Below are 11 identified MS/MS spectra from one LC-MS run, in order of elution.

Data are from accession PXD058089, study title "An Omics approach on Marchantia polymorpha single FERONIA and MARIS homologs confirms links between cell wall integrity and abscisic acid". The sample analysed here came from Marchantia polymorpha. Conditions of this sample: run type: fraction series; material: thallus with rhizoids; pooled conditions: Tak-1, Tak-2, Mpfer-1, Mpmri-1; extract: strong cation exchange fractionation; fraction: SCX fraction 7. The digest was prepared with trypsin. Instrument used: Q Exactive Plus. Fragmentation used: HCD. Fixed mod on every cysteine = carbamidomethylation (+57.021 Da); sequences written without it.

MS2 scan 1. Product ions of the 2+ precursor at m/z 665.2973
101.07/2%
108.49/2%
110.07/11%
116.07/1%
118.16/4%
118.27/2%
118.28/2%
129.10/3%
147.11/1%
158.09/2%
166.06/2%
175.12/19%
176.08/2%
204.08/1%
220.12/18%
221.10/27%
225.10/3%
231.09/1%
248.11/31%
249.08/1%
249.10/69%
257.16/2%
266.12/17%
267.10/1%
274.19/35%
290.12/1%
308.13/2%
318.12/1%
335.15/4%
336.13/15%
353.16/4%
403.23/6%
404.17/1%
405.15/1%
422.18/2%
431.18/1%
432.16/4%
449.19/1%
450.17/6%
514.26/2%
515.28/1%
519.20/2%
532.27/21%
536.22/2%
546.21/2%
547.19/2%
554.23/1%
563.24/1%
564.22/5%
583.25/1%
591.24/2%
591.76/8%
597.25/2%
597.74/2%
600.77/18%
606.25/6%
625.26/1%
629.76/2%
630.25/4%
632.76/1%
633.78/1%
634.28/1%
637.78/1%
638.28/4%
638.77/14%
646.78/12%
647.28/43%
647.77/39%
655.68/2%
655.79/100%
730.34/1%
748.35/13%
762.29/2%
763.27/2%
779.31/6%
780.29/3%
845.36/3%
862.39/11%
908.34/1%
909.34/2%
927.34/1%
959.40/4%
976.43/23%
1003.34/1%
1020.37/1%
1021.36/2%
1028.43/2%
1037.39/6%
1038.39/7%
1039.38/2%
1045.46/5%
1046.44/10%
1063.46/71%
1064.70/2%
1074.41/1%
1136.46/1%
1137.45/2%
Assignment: QHSNNTDEEVR with an M+1 precursor
Est. probability: 99%
Competing matches: n/a
Elemental formula: C51H81N19O23; Observed mass: 1328.580 Da (M+1 peak)
Assignments: 175.12 y1; 274.19 y2; 403.23 y3; 532.27 y4; 748.35 y6; 862.39 y7; 976.43 y8; 1063.46 y9; 600.77 y10++; 266.12 b2; 353.16 b3; 158.09 y1-NH3; 257.16 y2-NH3; 514.26 y4-H2O; 730.34 y6-H2O; 845.36 y7-NH3; 959.40 y8-NH3; 1045.46 y9-H2O; 1046.44 y9-NH3; 591.76 y10-H2O++; 248.11 b2-H2O; 249.10 b2-NH3; 335.15 b3-H2O; 336.13 b3-NH3; 449.19 b4-H2O; 450.17 b4-NH3; 563.24 b5-H2O; 564.22 b5-NH3; 779.31 b7-H2O; 780.29 b7-NH3; 908.34 b8-H2O; 909.34 b8-NH3; 1037.39 b9-H2O; 519.20 b9-H2O++; 1136.46 b10-H2O; 1137.45 b10-NH3; 101.07 a1; 655.79 precursor-H2O++; 225.10 internal HS; 110.07 Imm-H; 1038.39 b9-H2O isotope

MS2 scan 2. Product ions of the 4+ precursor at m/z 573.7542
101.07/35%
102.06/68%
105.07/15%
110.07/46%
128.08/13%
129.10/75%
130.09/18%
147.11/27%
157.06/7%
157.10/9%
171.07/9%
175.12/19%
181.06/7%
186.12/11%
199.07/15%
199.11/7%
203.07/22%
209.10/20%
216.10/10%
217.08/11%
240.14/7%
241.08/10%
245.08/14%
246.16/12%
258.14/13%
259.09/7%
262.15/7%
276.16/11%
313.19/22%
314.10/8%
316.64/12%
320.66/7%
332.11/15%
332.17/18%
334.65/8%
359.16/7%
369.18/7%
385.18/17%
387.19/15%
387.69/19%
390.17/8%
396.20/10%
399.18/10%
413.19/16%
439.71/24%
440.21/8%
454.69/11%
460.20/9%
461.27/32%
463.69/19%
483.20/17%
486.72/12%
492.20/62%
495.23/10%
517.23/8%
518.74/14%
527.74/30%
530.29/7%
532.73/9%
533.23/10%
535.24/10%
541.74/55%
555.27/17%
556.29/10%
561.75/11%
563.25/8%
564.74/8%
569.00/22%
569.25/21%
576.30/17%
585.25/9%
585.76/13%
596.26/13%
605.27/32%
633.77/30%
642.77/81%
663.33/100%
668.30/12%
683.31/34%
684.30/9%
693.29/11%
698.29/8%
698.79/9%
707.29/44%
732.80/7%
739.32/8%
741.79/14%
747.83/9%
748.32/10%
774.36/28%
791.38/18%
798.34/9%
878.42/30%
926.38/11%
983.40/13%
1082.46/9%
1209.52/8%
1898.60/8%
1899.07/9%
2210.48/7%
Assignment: HAKDSEEEGVSDESQSDGKEK with an M+1 precursor
Est. probability: 99%
Competing matches: n/a
Elemental formula: C90H143N27O43; Observed mass: 2290.988 Da (M+1 peak)
Assignments: 147.11 y1; 276.16 y2; 461.27 y4; 576.30 y5; 663.33 y6; 332.17 y6++; 791.38 y7; 396.20 y7++; 878.42 y8; 439.71 y8++; 561.75 y10++; 1209.52 y11; 605.27 y11++; 683.31 y13++; 747.83 y14++; 209.10 b2; 668.30 b6; 334.65 b6++; 399.18 b7++; 926.38 b8; 463.69 b8++; 983.40 b9; 492.20 b9++; 1082.46 b10; 541.74 b10++; 585.25 b11++; 642.77 b12++; 707.29 b13++; 129.10 y1-H2O; 130.09 y1-NH3; 258.14 y2-H2O; 774.36 y7-NH3; 387.19 y7-H2O++; 387.69 y7-NH3++; 495.23 y9-H2O++; 596.26 y11-H2O++; 739.32 y14-NH3++; 390.17 b7-H2O++; 454.69 b8-H2O++; 483.20 b9-H2O++; 532.73 b10-H2O++; 533.23 b10-NH3++; 633.77 b12-H2O++; 698.29 b13-H2O++; 741.79 b14-H2O++; 569.00 precursor-H2O++++; 569.25 precursor-NH3++++; 157.10 internal GV; 186.12 internal GK; 199.07 internal SE-H2O; 203.07 internal DS; 216.10 internal SQ; 217.08 internal SE; 241.08 internal EE-H2O; 245.08 internal DE; 259.09 internal EE; 314.10 internal DSE-H2O; 332.11 internal DSE; 359.16 internal GVSD; 460.20 internal KDSE; 101.07 Imm-Q; 102.06 Imm-E; 110.07 Imm-H; 585.76 b11++ isotope; 698.79 b13-H2O++ isotope

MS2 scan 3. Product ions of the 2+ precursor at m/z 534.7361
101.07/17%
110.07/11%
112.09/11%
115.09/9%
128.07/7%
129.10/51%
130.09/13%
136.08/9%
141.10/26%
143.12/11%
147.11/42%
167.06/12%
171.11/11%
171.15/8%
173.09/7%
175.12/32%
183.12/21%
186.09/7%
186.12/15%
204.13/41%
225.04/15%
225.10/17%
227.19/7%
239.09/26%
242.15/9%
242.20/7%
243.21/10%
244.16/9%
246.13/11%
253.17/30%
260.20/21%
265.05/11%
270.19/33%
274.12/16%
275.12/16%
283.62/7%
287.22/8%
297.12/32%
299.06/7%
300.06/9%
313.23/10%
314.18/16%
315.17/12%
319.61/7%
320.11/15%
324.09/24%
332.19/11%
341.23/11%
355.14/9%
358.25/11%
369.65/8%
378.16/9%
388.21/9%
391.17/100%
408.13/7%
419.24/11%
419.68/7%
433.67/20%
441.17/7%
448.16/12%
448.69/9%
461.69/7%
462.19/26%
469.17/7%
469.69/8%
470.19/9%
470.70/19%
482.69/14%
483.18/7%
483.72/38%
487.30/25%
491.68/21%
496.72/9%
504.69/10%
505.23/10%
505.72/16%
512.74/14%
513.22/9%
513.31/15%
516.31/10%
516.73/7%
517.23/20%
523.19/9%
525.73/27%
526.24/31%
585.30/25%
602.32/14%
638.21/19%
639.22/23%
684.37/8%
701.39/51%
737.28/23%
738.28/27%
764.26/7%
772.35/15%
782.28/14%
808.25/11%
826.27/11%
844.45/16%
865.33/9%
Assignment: LRAEDVQGK + an iron(III) ion in place of three protons (+52.911 Da) (site open)
Est. probability: 90%
Competing matches: n/a
Observed mass: 1067.458 Da
Assignments: 147.11 y1; 204.13 y2; 332.19 y3; 270.19 b2; 341.23 b3; 523.19 b4; 638.21 b5; 319.61 b5++; 737.28 b6; 865.33 b7; 461.69 b8++; 129.10 y1-H2O; 130.09 y1-NH3; 186.12 y2-H2O; 314.18 y3-H2O; 315.17 y3-NH3; 253.17 b2-NH3; 242.20 a2; 313.23 a3; 525.73 precursor-H2O++; 101.07 Imm-Q; 112.09 Imm-R-NH3; 526.24 precursor-H2O++ isotope

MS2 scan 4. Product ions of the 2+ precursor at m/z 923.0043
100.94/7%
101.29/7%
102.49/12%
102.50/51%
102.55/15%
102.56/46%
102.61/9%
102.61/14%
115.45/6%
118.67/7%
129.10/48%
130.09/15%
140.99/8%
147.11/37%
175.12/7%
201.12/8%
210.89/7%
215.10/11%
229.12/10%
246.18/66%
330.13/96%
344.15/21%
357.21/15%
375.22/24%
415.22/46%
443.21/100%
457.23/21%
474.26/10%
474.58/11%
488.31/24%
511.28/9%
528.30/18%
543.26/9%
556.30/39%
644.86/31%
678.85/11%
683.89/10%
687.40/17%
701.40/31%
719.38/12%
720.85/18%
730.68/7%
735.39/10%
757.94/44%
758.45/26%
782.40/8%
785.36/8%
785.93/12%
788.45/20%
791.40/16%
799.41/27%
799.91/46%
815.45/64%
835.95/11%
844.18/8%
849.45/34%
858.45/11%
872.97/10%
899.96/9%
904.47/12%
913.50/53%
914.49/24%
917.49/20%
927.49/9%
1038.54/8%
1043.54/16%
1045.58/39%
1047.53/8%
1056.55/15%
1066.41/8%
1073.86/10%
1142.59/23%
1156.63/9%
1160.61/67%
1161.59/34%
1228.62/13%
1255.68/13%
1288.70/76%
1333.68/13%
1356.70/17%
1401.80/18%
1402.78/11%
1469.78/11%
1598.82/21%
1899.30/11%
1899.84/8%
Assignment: VDDLIKDKETAQLEVK with an M+1 precursor
Est. probability: 99%
Competing matches: n/a
Elemental formula: C80H138N20O29; Observed mass: 1843.994 Da (M+1 peak)
Assignments: 147.11 y1; 246.18 y2; 375.22 y3; 488.31 y4; 687.40 y6; 788.45 y7; 917.49 y8; 1045.58 y9; 1160.61 y10; 1288.70 y11; 644.86 y11++; 1401.80 y12; 701.40 y12++; 757.94 y13++; 815.45 y14++; 872.97 y15++; 215.10 b2; 330.13 b3; 443.21 b4; 556.30 b5; 799.41 b7; 1056.55 b9; 1356.70 b12; 678.85 b12++; 1469.78 b13; 735.39 b13++; 1598.82 b14; 799.91 b14++; 849.45 b15++; 129.10 y1-H2O; 130.09 y1-NH3; 357.21 y3-H2O; 1142.59 y10-H2O; 782.40 b7-NH3; 1038.54 b9-H2O; 791.40 b14-NH3++; 415.22 a4; 528.30 a5; 913.50 precursor-H2O++; 201.12 internal DL-CO; 229.12 internal DL; 344.15 internal DDL; 457.23 internal DDLI

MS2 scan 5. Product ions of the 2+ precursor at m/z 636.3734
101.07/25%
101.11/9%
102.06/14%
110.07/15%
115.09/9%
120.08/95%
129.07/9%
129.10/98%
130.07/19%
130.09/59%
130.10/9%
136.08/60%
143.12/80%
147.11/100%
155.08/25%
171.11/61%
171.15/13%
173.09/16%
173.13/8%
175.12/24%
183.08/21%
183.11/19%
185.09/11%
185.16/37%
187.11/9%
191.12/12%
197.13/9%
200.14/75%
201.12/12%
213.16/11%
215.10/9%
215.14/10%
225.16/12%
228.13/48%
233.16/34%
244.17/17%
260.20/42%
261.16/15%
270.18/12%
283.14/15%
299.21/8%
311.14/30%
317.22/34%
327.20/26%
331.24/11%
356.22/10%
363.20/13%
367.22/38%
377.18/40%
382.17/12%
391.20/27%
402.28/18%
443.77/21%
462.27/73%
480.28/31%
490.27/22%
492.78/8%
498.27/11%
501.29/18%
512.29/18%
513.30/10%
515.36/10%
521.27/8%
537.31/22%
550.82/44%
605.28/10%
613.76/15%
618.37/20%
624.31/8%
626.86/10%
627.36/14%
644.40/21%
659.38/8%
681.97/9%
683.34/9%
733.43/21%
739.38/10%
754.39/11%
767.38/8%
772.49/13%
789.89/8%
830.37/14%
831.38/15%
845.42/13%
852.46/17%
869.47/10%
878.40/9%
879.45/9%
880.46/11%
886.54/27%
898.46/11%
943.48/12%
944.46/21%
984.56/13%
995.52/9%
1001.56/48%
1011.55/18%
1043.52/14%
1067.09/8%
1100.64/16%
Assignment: GLVDNKEIAALK with an M+1 precursor
Est. probability: 99%
Competing matches: n/a
Elemental formula: C56H99N15O18; Observed mass: 1270.732 Da (M+1 peak)
Assignments: 147.11 y1; 260.20 y2; 331.24 y3; 402.28 y4; 515.36 y5; 644.40 y6; 772.49 y7; 886.54 y8; 443.77 y8++; 1001.56 y9; 501.29 y9++; 1100.64 y10; 550.82 y10++; 171.11 b2; 270.18 b3; 869.47 b8; 1011.55 b10; 129.10 y1-H2O; 130.09 y1-NH3; 492.78 y9-NH3++; 143.12 a2; 626.86 precursor-H2O++; 627.36 precursor-NH3++; 101.11 Imm-K; 102.06 Imm-E

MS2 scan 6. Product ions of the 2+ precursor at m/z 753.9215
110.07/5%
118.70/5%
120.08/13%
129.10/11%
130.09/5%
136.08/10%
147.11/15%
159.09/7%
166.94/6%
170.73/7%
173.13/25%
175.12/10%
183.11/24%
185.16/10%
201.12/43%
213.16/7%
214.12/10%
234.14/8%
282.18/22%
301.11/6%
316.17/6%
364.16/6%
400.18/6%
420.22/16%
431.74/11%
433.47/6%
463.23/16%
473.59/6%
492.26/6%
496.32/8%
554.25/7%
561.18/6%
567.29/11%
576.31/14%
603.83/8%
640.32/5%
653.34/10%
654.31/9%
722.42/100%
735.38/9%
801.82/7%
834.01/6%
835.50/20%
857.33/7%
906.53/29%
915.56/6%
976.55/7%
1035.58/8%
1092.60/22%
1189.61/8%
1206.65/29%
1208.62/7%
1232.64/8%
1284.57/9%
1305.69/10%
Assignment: VTVNGEAIPEHVIK with an M+1 precursor
Est. probability: 99%
Competing matches: n/a
Elemental formula: C67H112N18O21; Observed mass: 1505.828 Da (M+1 peak)
Assignments: 147.11 y1; 496.32 y4; 722.42 y6; 835.50 y7; 906.53 y8; 1035.58 y9; 1092.60 y10; 1206.65 y11; 603.83 y11++; 201.12 b2; 129.10 y1-H2O; 130.09 y1-NH3; 1189.61 y11-NH3; 183.11 b2-H2O; 282.18 b3-H2O; 654.31 b7-NH3; 173.13 a2; 185.16 internal VI-CO; 213.16 internal VI; 214.12 internal VN; 301.11 internal NGE; 364.16 internal PEH; 400.18 internal VNGE; 463.23 internal PEHV; 576.31 internal PEHVI; 110.07 Imm-H

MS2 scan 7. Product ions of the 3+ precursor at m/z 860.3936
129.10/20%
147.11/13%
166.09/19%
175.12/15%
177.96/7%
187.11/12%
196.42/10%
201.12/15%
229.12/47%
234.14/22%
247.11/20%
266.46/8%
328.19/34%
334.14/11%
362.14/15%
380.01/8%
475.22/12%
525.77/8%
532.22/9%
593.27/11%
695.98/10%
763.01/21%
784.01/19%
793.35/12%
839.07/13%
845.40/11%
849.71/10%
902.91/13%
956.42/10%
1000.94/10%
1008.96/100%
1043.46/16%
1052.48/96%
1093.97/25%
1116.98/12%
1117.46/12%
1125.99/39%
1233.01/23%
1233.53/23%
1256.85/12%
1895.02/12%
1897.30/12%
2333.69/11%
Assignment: IDVM(+15.99)SPDDTLRPEHYAETEESK with an M+1 precursor
Est. probability: 99%
Competing matches: n/a
Elemental formula: C108H168N28O43S; Observed mass: 2578.159 Da (M+1 peak)
Assignments: 147.11 y1; 234.14 y2; 793.35 y7; 956.42 y8; 845.40 y14++; 902.91 y15++; 1008.96 y17++; 1052.48 y18++; 1125.99 y19++; 784.01 y20+++; 229.12 b2; 328.19 b3; 475.22 b4; 129.10 y1-H2O; 1043.46 y18-H2O++; 1116.98 y19-H2O++; 201.12 a2; 247.11 internal VM(+15.99); 334.14 internal VM(+15.99)S; 362.14 internal DVM(+15.99)

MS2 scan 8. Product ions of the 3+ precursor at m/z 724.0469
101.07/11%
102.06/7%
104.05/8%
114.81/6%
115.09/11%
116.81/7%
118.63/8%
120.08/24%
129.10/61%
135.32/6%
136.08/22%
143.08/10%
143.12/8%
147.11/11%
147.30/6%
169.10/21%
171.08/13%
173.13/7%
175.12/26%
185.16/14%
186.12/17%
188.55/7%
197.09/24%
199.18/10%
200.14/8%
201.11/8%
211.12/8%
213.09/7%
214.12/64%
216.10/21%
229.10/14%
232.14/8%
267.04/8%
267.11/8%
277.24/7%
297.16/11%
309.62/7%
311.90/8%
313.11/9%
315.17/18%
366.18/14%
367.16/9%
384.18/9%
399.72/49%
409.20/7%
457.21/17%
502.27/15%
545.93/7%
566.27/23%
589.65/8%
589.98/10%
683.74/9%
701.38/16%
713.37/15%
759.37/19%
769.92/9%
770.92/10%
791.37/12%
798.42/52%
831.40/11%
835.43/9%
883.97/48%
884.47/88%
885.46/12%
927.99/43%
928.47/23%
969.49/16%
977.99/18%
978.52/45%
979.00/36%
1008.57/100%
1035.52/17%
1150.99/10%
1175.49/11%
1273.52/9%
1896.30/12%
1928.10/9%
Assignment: VNTSPMIDSSKPLPPQAVMR with an M+2 precursor
Est. probability: 99%
Competing matches: n/a
Elemental formula: C93H158N26O29S2; Observed mass: 2169.119 Da (M+2 peak)
Assignments: 175.12 y1; 701.38 y6; 798.42 y7; 399.72 y7++; 1008.57 y9; 713.37 y13++; 769.92 y14++; 835.43 y15++; 883.97 y16++; 977.99 y18++; 214.12 b2; 315.17 b3; 969.49 y18-NH3++; 197.09 b2-NH3; 297.16 b3-H2O; 384.18 b4-H2O; 186.12 a2; 457.21 internal PMID; 101.07 Imm-Q; 104.05 Imm-M; 884.47 y16++ isotope

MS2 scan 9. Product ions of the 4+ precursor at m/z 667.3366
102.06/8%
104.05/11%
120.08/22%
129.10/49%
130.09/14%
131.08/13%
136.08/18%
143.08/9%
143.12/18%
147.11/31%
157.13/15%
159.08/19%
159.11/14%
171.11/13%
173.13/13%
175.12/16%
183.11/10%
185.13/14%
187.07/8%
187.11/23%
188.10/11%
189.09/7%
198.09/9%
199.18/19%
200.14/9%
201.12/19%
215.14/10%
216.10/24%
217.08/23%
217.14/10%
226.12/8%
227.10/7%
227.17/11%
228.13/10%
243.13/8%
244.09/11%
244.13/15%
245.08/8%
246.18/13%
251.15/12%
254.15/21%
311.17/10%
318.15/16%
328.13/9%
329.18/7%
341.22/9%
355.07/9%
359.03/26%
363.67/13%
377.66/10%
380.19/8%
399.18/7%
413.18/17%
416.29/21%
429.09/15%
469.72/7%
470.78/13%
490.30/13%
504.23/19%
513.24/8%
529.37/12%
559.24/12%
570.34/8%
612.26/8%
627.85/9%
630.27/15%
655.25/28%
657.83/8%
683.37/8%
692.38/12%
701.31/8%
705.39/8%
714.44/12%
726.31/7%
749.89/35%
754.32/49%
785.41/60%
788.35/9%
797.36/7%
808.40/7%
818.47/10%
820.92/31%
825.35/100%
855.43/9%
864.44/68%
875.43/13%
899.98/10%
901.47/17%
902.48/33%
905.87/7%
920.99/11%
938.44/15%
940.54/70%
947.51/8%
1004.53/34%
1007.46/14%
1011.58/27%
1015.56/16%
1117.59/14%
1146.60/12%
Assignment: IHECDVALSAADEDKAPENALGLVK with an M+1 precursor
Est. probability: 99%
Competing matches: n/a
Elemental formula: C113H185N31O41S; Observed mass: 2665.317 Da (M+1 peak)
Assignments: 147.11 y1; 246.18 y2; 416.29 y4; 529.37 y5; 714.44 y7; 940.54 y9; 470.78 y9++; 1011.58 y10; 570.34 y11++; 627.85 y12++; 692.38 y13++; 749.89 y14++; 785.41 y15++; 820.92 y16++; 864.44 y17++; 920.99 y18++; 251.15 b2; 380.19 b3; 655.25 b5; 328.13 b5++; 754.32 b6; 377.66 b6++; 825.35 b7; 413.18 b7++; 938.44 b8; 469.72 b8++; 513.24 b9++; 129.10 y1-H2O; 130.09 y1-NH3; 683.37 y13-H2O++; 855.43 y17-H2O++; 1007.46 b9-H2O; 504.23 b9-H2O++; 797.36 a7; 131.08 internal SA-CO; 143.08 internal AA; 143.12 internal VA-CO; 157.13 internal AL-CO; 159.08 internal SA; 171.11 internal VA; 173.13 internal LS-CO; 183.11 internal LS-H2O; 185.13 internal AL; 187.07 internal AD; 200.14 internal KA; 201.12 internal LS; 216.10 internal EN-CO; 217.08 internal DE-CO; 227.10 internal PE; 244.09 internal EN; 244.13 internal DK; 245.08 internal DE; 102.06 Imm-E

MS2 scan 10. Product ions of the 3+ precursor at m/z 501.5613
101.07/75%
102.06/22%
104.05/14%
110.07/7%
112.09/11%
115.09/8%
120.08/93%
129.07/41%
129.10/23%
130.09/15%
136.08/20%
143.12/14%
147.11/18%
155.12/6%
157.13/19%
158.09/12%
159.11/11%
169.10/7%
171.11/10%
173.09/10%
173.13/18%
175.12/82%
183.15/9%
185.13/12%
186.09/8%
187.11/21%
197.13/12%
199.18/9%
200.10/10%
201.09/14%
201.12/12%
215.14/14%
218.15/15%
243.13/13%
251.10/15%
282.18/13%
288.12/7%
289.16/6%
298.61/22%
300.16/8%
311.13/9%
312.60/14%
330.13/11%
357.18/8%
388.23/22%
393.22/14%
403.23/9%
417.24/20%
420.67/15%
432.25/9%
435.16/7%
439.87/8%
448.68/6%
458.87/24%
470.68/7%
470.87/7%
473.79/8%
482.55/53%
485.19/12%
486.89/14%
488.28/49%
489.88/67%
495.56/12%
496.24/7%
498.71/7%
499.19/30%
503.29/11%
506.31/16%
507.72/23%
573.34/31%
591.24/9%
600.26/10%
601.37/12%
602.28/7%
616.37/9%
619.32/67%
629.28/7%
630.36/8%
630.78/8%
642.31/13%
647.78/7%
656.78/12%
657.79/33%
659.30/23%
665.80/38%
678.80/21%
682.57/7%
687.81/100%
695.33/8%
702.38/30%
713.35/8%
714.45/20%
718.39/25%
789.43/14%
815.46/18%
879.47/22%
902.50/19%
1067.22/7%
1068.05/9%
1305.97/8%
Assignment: GAGGGATNPFEIAFR, carrying a calcium ion in place of two protons (+37.947 Da) at an undetermined site
Est. probability: 90%
Competing matches: n/a
Observed mass: 1501.662 Da
Assignments: 175.12 y1; 393.22 y3; 506.31 y4; 602.28 y10++; 630.78 y11++; 659.30 y12++; 439.87 y12+++; 687.81 y13++; 458.87 y13+++; 482.55 y14+++; 129.07 b2; 186.09 b3; 507.72 y8-NH3++; 678.80 y13-H2O++; 101.07 a2; 158.09 a3; 495.56 precursor-H2O+++; 499.19 internal FE(+37.95)IA; 112.09 Imm-R-NH3; 120.08 Imm-F

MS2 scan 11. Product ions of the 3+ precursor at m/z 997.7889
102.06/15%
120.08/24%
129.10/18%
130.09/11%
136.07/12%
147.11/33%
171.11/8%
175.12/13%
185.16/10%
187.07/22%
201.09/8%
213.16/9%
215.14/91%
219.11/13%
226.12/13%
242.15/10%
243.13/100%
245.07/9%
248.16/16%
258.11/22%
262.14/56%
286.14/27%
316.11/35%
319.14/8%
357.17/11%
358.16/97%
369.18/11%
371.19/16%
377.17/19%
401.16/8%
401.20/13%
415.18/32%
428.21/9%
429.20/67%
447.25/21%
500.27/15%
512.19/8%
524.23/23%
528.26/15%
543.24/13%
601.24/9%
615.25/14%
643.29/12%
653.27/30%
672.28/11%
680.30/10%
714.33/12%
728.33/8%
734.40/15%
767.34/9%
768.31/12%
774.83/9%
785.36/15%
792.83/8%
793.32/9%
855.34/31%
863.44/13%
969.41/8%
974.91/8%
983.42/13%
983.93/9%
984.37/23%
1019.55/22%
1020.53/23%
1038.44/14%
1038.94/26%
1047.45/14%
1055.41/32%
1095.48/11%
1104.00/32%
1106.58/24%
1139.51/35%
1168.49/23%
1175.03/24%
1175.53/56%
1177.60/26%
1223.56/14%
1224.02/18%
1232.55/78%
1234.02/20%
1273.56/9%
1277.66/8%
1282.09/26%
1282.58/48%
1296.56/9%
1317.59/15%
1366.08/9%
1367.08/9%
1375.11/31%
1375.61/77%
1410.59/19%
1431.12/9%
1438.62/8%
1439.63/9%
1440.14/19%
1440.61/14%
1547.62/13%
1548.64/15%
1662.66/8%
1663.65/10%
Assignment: IEDAVDAAIQW(+3.99)LDHNQLAESDEFDDK
Est. probability: 85%
Competing matches: n/a
Elemental formula: C128H191N33O50; Error: +1.0 ppm; Observed mass: 2990.345 Da
Assignments: 147.11 y1; 262.14 y2; 377.17 y3; 524.23 y4; 653.27 y5; 768.31 y6; 855.34 y7; 984.37 y8; 1055.41 y9; 1168.49 y10; 1296.56 y11; 1410.59 y12; 1662.66 y14; 983.42 y16++; 1047.45 y17++; 1104.00 y18++; 1139.51 y19++; 1175.03 y20++; 1232.55 y21++; 1282.09 y22++; 1317.59 y23++; 1375.11 y24++; 1439.63 y25++; 243.13 b2; 358.16 b3; 429.20 b4; 528.26 b5; 643.29 b6; 714.33 b7; 785.36 b8; 129.10 y1-H2O; 130.09 y1-NH3; 974.91 y16-NH3++; 1038.44 y17-H2O++; 1038.94 y17-NH3++; 1095.48 y18-NH3++; 1224.02 y21-NH3++; 1273.56 y22-NH3++; 1431.12 y25-NH3++; 767.34 b8-H2O; 215.14 a2; 401.20 a4; 500.27 a5; 171.11 internal AV; 187.07 internal DA; 201.09 internal AE; 242.15 internal IQ; 245.07 internal ED; 258.11 internal DAA; 286.14 internal DAV; 316.11 internal EDA; 319.14 internal QW(+3.99); 357.17 internal AVDA; 371.19 internal DAAI; 415.18 internal EDAV; 102.06 Imm-E; 120.08 Imm-F; 1175.53 y20++ isotope; 1375.61 y24++ isotope; 1663.65 y14 isotope